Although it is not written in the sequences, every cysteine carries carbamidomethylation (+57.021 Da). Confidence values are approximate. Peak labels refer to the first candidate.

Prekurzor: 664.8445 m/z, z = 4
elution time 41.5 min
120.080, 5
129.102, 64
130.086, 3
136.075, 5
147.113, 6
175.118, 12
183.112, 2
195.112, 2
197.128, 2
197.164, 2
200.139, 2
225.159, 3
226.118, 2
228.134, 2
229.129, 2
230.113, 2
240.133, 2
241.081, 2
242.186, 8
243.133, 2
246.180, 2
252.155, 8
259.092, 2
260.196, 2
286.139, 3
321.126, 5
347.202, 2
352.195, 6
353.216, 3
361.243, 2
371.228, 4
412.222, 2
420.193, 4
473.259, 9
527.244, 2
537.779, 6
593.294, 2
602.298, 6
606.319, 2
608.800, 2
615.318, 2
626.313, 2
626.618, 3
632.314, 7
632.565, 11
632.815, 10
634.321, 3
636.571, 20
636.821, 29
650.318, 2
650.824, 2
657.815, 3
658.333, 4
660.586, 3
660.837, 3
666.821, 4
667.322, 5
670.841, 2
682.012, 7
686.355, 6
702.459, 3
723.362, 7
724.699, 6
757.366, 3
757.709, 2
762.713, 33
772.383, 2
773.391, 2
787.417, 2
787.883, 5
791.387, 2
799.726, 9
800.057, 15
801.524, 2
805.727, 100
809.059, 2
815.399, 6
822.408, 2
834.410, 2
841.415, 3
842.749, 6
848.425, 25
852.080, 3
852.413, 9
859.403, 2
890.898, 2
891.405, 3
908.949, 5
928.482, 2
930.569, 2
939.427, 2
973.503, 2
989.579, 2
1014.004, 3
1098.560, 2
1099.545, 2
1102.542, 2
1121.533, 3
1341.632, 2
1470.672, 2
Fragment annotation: 175.118: y1 +R, 347.202: y3 +TA, 252.155: y4 2+ +R, 352.195: y6 2+ +AE, 473.259: y8 2+ +LE, 537.779: y9 2+ +E, 602.298: y10 2+ +E, 666.821: y11 2+ +E, 723.362: y12 2+ +L, 787.883: y13 2+ +E, 908.949: y15 2+ +IE, 658.333: y16 3+ +R, 682.012: y17 3+ +A, 724.699: y18 3+ +Q, 762.713: y19 3+ +N, 805.727: y20 3+ +E, 848.425: y21 3+ +K, 636.571: y21 4+, 242.186: b2 +LK, 371.228: b3 +E, 606.319: b10 2+, 229.129: y2-NH3, 615.318: y5-NH3, 686.355: y6-NH3, 815.399: y7-NH3, 928.482: y8-NH3, 593.294: y10-H2O 2+, 657.815: y11-H2O 2+, 1014.004: y17-NH3 2+, 225.159: b2-NH3, 353.216: b3-H2O, 412.222: b7-NH3 2+, 660.586: parent-NH3 4+, 241.081: internal-EE-H2O, 243.133: internal-IE, 259.092: internal-EE, 636.821: y21 4+ isotope, 660.837: parent-NH3 4+ isotope, 667.322: y11 2+ isotope
Assignment: LKENQARIEELEEELEAERTAR, 0.99
Elemental formula: C110H186N34O42
Calculated monoisotopic mass: 2655.3464 Da
Bonds covered: 17 of 21
Order not shown by the fragments: I8-E9, L15-E16, A17-E18, T20-A21

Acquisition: The biological source of the sample is Homo sapiens. Conditions of this sample: clinical group: histologically normal; time: fetal; material: heart; extract: basic reversed-phase peptide fractionation; method: basic reversed-phase fractionation, LTQ Orbitrap Elite; fraction: 05. Proteins were cut into peptides with trypsin. Precursors were fragmented using HCD.